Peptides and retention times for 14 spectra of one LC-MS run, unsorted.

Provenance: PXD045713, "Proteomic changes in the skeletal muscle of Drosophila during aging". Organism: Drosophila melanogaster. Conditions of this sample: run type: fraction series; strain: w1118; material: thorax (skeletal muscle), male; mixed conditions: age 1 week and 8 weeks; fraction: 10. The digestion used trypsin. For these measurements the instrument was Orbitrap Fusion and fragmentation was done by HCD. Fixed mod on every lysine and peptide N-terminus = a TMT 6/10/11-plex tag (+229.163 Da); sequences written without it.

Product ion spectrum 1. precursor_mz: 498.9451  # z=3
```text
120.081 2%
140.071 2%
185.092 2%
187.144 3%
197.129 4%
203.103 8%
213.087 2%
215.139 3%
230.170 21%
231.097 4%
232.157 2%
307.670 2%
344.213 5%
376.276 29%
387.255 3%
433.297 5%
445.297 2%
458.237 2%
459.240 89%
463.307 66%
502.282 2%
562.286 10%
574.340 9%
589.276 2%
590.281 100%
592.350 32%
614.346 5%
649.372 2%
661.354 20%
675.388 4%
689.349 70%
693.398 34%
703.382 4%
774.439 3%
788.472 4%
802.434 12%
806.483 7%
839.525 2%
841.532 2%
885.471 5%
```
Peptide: NDMVLTESK
Confidence: 99%
Could also be: none found
Peak annotations:
ion	m/z
int LT-CO	187.144
int LT-H2O	197.129
int TE-CO	203.103
int TE-H2O	213.087
int LT	215.139
intact tag	230.170
int TE	231.097
y2++	232.157
b1+	344.213
y1+	376.276
y2-H2O+	445.297
b2+	459.240
y2+	463.307
a3+	562.286
y3-H2O+	574.340
b3+	590.281
y3+	592.350
a4+	661.354
y4-H2O+	675.388
b4+	689.349
y4+	693.398
a5+	774.439
y5-H2O+	788.472
b5+	802.434
y5+	806.483
b6-H2O+	885.471
Retention time: 49.5 min

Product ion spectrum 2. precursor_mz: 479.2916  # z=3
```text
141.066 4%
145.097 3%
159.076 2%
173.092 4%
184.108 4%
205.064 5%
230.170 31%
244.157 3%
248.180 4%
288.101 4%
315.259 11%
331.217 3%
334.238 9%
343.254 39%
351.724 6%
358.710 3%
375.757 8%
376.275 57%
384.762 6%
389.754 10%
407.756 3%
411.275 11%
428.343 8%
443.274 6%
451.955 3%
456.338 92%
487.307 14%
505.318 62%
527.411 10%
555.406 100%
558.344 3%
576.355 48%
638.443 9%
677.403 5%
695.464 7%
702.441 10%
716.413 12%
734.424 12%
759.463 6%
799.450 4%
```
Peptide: IIVM[Oxidation]GTAEK
Confidence: 99%
Could also be: none found
Peak annotations:
ion	m/z
int GT-H2O	141.066
int TA-CO	145.097
int GT	159.076
int TA	173.092
int M[Oxidation]G	205.064
intact tag	230.170
y2-H2O++	244.157
a1+	315.259
b1+	343.254
y5-H2O++	358.710
y1+	376.275
a2+	428.343
b2+	456.338
y2-H2O+	487.307
y2+	505.318
a3+	527.411
b3+	555.406
y3-H2O+	558.344
y3+	576.355
b4-CH4SO+	638.443
y4+	677.403
b5-CH4SO+	695.464
b4+	702.441
y5-H2O+	716.413
y5+	734.424
b5+	759.463
Retention time: 54.3 min

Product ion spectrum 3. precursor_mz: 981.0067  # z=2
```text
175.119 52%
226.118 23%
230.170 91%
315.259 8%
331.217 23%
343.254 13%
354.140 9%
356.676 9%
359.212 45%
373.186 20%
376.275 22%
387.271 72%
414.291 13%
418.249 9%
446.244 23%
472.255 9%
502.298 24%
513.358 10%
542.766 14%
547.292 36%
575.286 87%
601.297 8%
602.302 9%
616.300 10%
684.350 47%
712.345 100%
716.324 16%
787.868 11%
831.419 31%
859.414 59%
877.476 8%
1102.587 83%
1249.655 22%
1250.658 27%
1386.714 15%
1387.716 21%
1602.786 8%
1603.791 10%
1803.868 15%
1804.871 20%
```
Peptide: ESEHFPQFVEDLVR
Confidence: 99%
Could also be: none found
Peak annotations:
ion	m/z
y1+	175.119
int PQ	226.118
intact tag	230.170
a1+	331.217
int SEH	354.140
b1+	359.212
int FPQ	373.186
y3+	387.271
a2+	418.249
b2+	446.244
int PQFV	472.255
y4+	502.298
b7++	542.766
a3+	547.292
b3+	575.286
int PQFVE	601.297
b8++	616.300
a4+	684.350
b4+	712.345
int PQFVED	716.324
b11++	787.868
a5+	831.419
b5+	859.414
y7+	877.476
y9+	1102.587
y10+	1249.655
y10+ iso1	1250.658
y11+	1386.714
y11+ iso1	1387.716
y13+	1602.786
y13+ iso1	1603.791
Retention time: 95.3 min

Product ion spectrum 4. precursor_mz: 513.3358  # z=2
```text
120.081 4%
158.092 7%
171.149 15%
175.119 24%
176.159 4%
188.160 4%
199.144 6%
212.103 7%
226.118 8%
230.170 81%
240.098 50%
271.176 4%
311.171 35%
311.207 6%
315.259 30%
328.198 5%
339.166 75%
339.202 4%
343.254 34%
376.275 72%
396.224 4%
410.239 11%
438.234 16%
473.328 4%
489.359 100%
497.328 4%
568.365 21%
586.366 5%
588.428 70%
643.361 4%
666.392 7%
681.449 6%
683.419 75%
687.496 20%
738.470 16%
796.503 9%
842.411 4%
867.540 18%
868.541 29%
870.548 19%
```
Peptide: LPGAIGLR
Confidence: 99%
Could also be: none found
Peak annotations:
ion	m/z
y1-NH3+	158.092
y1+	175.119
int PGA	226.118
intact tag	230.170
y2-NH3+	271.176
a1+	315.259
y3-NH3+	328.198
int PGAI	339.202
b1+	343.254
int PGAIG	396.224
b3+	497.328
b4+	568.365
y6+	586.366
y7-NH3+	666.392
b5+	681.449
y7+	683.419
b6+	738.470
Retention time: 66.6 min

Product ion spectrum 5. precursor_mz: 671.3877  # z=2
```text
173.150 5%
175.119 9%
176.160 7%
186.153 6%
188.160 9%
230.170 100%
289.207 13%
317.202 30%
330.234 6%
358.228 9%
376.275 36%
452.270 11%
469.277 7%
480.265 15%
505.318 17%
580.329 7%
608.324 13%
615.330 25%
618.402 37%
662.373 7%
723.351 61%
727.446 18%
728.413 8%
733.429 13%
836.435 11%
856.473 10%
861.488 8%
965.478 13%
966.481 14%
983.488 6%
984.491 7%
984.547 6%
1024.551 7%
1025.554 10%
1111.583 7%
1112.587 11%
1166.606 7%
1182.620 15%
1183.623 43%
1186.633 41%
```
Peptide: QAADIQPTLR
Confidence: 99%
Could also be: none found
Peak annotations:
ion	m/z
y1+	175.119
intact tag	230.170
a1+	330.234
b1+	358.228
y4-NH3+	469.277
b4+	615.330
y6+	727.446
b5+	728.413
b6+	856.473
y9+	984.547
Probably co-isolated: SYQDLEK (2+, m/z 670.88): y1+ 376.275, b2+ 480.265, y2+ 505.318, b3+ 608.324, y3+ 618.402, b4+ 723.351, y4+ 733.429, b5+ 836.435, y5+ 861.488, b6+ 965.478, y6+ 1024.551
Retention time: 39.1 min

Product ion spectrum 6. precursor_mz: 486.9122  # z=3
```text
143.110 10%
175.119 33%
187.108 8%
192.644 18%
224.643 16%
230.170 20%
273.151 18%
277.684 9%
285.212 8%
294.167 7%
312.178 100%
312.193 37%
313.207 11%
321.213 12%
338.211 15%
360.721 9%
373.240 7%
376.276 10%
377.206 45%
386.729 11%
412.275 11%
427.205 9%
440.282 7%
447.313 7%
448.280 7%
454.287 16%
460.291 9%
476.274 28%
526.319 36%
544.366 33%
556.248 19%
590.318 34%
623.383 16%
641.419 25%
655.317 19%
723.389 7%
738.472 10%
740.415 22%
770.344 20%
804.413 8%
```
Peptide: M[Oxidation]VNVDVEDHR
Confidence: 99%
Could also be: none found
Peak annotations:
ion	m/z
y1+	175.119
intact tag	230.170
y2-H2O+	294.167
y2+	312.178
b1+	377.206
b2-CH4SO+	412.275
y3+	427.205
a2+	448.280
b2+	476.274
b3-CH4SO+	526.319
y4+	556.248
b3+	590.318
y5+	655.317
b5-CH4SO+	740.415
y6+	770.344
b5+	804.413
Retention time: 31.1 min

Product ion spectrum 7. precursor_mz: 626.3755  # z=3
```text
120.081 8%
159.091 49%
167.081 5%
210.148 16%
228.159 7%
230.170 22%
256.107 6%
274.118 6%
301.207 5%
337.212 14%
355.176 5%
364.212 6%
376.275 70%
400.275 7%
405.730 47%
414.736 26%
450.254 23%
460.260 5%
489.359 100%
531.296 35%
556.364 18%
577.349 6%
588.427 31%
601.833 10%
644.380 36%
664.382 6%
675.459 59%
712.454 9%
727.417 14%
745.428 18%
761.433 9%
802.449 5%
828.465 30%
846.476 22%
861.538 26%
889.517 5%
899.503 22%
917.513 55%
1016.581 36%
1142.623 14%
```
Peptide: ETALTTAVWSVLK
Confidence: 99%
Could also be: none found
Peak annotations:
ion	m/z
W immonium	159.091
intact tag	230.170
int WS-H2O	256.107
int WS	274.118
y1+	376.275
b2+	460.260
y2+	489.359
b3+	531.296
y3+	588.427
b4+	644.380
y4+	675.459
b5-H2O+	727.417
b5+	745.428
b6-H2O+	828.465
b6+	846.476
y5+	861.538
a7+	889.517
b7-H2O+	899.503
b7+	917.513
b8+	1016.581
Retention time: 132.7 min

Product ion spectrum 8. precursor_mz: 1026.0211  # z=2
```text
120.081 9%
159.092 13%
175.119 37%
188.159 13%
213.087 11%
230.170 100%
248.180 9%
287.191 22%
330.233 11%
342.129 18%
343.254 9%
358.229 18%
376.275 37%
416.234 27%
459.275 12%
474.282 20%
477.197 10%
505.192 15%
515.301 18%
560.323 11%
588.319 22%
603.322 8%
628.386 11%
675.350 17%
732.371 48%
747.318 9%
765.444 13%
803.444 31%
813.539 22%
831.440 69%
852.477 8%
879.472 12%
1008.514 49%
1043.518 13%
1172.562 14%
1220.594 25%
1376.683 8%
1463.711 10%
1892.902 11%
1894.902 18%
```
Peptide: GATESGVPDEYIEWLR
Confidence: 99%
Could also be: none found
Peak annotations:
ion	m/z
W immonium	159.092
y1+	175.119
int PD	213.087
intact tag	230.170
b1+	287.191
a2+	330.233
int PDE	342.129
b2+	358.229
b3+	459.275
y3+	474.282
int PDEY	505.192
a4+	560.323
b4+	588.319
y4+	603.322
b5+	675.350
b6+	732.371
int PDEYIE	747.318
a7+	803.444
b7+	831.440
y6+	879.472
y7+	1008.514
b9+	1043.518
b10+	1172.562
y9+	1220.594
y11+	1376.683
y12+	1463.711
Retention time: 100.8 min

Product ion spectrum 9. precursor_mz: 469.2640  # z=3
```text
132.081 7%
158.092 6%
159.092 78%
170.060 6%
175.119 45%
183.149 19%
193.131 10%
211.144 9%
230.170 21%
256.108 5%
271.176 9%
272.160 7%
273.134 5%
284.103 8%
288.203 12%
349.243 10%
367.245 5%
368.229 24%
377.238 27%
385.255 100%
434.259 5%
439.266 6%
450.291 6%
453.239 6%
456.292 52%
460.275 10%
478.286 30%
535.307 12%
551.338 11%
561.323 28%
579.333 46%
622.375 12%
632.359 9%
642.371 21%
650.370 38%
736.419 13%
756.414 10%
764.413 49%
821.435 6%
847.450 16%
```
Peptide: FTTANWAPIR
Confidence: 99%
Could also be: none found
Peak annotations:
ion	m/z
y1-NH3+	158.092
W immonium	159.092
y1+	175.119
int PI-CO	183.149
y3++	193.131
int PI	211.144
intact tag	230.170
y2-NH3+	271.176
y2+	288.203
a1+	349.243
y3-H2O+	367.245
y3-NH3+	368.229
b1+	377.238
y3+	385.255
y4-NH3+	439.266
a2+	450.291
y4+	456.292
b2-H2O+	460.275
b2+	478.286
a3+	551.338
b3-H2O+	561.323
b3+	579.333
a4+	622.375
b4-H2O+	632.359
y5+	642.371
b4+	650.370
a5+	736.419
y6+	756.414
b5+	764.413
Retention time: 78.6 min

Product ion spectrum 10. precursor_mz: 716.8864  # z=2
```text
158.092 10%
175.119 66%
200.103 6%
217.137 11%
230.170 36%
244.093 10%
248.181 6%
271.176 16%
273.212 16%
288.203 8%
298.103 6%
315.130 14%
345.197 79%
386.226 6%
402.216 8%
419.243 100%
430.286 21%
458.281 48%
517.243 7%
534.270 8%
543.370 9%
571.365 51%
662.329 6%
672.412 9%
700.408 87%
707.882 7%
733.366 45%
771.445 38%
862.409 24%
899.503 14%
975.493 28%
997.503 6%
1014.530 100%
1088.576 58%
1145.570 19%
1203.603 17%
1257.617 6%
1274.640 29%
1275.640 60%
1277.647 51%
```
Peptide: DLLEAQDMIR
Confidence: 99%
Could also be: none found
Peak annotations:
ion	m/z
y1-NH3+	158.092
y1+	175.119
int AQ	200.103
intact tag	230.170
int QD	244.093
y2-NH3+	271.176
y2+	288.203
int AQD	315.130
b1+	345.197
y3-NH3+	402.216
y3+	419.243
a2+	430.286
b2+	458.281
y4-NH3+	517.243
y4+	534.270
a3+	543.370
b3+	571.365
y5+	662.329
a4+	672.412
b4+	700.408
precursor-H2O++	707.882
y6+	733.366
b5+	771.445
y7+	862.409
b6+	899.503
y8+	975.493
b7-NH3+	997.503
b7+	1014.530
y9+	1088.576
b8+	1145.570
Retention time: 76.2 min

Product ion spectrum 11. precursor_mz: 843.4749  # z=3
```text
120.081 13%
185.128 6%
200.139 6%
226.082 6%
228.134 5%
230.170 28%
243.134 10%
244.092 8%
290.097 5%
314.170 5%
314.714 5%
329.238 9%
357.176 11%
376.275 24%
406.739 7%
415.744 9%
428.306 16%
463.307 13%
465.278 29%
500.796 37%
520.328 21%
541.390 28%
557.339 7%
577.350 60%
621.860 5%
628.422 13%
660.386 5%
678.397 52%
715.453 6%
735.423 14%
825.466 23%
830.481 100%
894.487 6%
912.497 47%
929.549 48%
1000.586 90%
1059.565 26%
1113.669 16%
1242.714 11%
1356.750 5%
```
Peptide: VVISSDVALENLFSFTGGSK
Confidence: 99%
Could also be: none found
Peak annotations:
ion	m/z
F immonium	120.081
int AL	185.128
int NL-CO	200.139
int EN-H2O	226.082
int NL	228.134
intact tag	230.170
int LE	243.134
int EN	244.092
int SSD	290.097
int ALE	314.170
b1+	329.238
int LEN	357.176
y1+	376.275
b2+	428.306
y2+	463.307
y3+	520.328
b3+	541.390
y4+	577.350
b4+	628.422
y5-H2O+	660.386
y5+	678.397
b5+	715.453
y6+	825.466
b6+	830.481
y7-H2O+	894.487
y7+	912.497
b7+	929.549
b8+	1000.586
y8+	1059.565
b9+	1113.669
b10+	1242.714
b11+	1356.750
Retention time: 141.8 min

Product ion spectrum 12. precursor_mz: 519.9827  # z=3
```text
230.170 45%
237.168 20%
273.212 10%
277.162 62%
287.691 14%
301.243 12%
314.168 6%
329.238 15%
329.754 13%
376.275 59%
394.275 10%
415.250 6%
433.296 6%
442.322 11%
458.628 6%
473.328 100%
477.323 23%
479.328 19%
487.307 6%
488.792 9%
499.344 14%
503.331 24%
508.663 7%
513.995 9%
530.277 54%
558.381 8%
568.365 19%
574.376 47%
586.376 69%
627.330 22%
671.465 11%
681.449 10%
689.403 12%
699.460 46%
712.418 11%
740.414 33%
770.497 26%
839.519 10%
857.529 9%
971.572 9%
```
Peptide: VLGSLASNNPK
Confidence: 99%
Could also be: none found
Peak annotations:
ion	m/z
intact tag	230.170
y2++	237.168
a1+	301.243
b1+	329.238
y1+	376.275
b2+	442.322
y2+	473.328
b3+	499.344
a4+	558.381
b4-H2O+	568.365
b4+	586.376
a5+	671.465
b5-H2O+	681.449
b5+	699.460
b6+	770.497
b7-H2O+	839.519
b7+	857.529
b8+	971.572
Retention time: 61.0 min

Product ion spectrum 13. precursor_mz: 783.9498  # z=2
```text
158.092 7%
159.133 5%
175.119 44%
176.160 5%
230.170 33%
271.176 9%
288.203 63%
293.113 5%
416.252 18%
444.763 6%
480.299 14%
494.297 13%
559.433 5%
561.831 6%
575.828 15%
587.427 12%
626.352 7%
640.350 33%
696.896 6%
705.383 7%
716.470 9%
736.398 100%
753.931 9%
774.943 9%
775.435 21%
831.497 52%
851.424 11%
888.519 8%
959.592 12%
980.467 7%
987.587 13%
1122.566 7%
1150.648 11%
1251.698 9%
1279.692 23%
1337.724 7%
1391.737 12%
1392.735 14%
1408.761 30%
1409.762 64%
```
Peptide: KEDGVYELR
Confidence: 99%
Could also be: none found
Peak annotations:
ion	m/z
y1-NH3+	158.092
y1+	175.119
intact tag	230.170
y2-NH3+	271.176
y2+	288.203
int YE	293.113
b4++	444.763
b5++	494.297
a1+	559.433
b6++	575.828
b1+	587.427
b7++	640.350
b8++	696.896
b2+	716.470
y6+	736.398
precursor-H2O++	774.943
precursor-NH3++	775.435
b3+	831.497
y7+	851.424
b4+	888.519
a5+	959.592
y8+	980.467
b5+	987.587
b6+	1150.648
a7+	1251.698
b7+	1279.692
Retention time: 37.4 min

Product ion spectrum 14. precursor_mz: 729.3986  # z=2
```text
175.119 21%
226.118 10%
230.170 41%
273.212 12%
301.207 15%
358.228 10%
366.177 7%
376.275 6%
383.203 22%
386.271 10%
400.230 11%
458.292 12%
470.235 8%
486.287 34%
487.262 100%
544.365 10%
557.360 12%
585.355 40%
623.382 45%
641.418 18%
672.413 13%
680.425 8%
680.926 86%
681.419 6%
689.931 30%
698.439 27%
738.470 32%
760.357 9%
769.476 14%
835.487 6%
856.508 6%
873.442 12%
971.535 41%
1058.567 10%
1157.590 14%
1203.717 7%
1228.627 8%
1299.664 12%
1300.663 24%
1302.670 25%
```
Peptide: AGQVIASDSPQR
Confidence: 99%
Could also be: none found
Peak annotations:
ion	m/z
y1+	175.119
int PQ	226.118
intact tag	230.170
a1+	273.212
b1+	301.207
b2+	358.228
y3-NH3+	383.203
y3+	400.230
a3+	458.292
y4-NH3+	470.235
b3+	486.287
y4+	487.262
a4+	557.360
b4+	585.355
b5-H2O+	680.425
b5-NH3+	681.419
b5+	698.439
y7+	760.357
b6+	769.476
b7+	856.508
y8+	873.442
b8+	971.535
b9+	1058.567
y11+	1157.590
Retention time: 31.4 min